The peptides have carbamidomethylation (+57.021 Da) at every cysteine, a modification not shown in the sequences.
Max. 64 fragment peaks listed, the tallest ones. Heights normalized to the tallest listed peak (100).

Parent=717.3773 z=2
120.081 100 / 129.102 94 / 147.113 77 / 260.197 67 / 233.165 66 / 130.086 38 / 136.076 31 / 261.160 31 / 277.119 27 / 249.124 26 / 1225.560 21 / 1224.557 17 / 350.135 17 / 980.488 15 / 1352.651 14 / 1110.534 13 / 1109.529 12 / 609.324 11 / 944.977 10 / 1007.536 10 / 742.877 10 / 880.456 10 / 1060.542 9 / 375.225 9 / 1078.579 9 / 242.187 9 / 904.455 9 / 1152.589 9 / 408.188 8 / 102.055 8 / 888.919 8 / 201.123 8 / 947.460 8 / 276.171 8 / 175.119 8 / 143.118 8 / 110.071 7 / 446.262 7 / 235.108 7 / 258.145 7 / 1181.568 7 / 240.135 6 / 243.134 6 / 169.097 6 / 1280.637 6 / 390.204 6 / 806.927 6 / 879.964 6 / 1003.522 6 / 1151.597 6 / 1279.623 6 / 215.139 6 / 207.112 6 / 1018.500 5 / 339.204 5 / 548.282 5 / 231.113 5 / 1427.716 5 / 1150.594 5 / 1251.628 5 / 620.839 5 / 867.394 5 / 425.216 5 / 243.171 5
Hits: none found

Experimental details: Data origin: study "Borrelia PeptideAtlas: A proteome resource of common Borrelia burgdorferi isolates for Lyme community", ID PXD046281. The sample material stems from Borreliella burgdorferi. Sample conditions: run type: fraction series; strain: B31-5A4; extract: total proteome, high pH reversed-phase fractionation; fraction: fraction 5.